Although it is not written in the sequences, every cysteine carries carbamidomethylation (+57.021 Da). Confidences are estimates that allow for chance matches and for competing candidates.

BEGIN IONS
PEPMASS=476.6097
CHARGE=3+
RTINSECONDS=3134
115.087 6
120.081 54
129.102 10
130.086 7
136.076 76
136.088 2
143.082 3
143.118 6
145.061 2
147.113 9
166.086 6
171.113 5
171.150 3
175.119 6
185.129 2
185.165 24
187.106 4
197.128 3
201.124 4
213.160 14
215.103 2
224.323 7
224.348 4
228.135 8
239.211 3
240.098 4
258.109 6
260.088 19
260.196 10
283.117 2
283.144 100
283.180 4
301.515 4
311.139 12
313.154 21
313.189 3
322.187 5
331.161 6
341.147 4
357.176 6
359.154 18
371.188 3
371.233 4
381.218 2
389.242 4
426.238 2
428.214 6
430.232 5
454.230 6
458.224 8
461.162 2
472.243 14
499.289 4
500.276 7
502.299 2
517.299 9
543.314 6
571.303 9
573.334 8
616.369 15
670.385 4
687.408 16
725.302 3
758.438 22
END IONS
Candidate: IVSGDVVAAVQELK - 0.99
Modifications: none
Calculated monoisotopic mass: 1426.8031 Da
Error: +2.9 ppm
Share of listed intensity explained: 37%
Cleavages seen: 10 of 13
Measured neutral mass: 1426.807 Da
Matched peaks: 129.102 y1-H2O+, 130.086 y1-NH3+, 147.113 y1+, 185.165 a2+, 213.160 b2+, 260.088 internal-SGD, 260.196 y2+, 357.176 internal-VQE, 359.154 internal-VSGD, 371.233 y3-H2O+, 389.242 y3+, 428.214 internal-AVQE, 454.230 b5-H2O+, 472.243 b5+, 499.289 y4-H2O+, 500.276 y4-NH3+, 517.299 y4+, 543.314 a6+, 571.303 b6+, 616.369 y5+, 670.385 b7+, 687.408 y6+, 758.438 y7+

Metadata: organism=Streptomyces peucetius subsp. caesius. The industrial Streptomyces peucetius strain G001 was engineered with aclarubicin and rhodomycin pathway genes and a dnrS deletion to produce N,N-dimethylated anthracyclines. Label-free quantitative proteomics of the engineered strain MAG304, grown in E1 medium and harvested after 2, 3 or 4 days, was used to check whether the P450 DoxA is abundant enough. Proteolysis: trypsin. Measured on Q Exactive HF (HCD).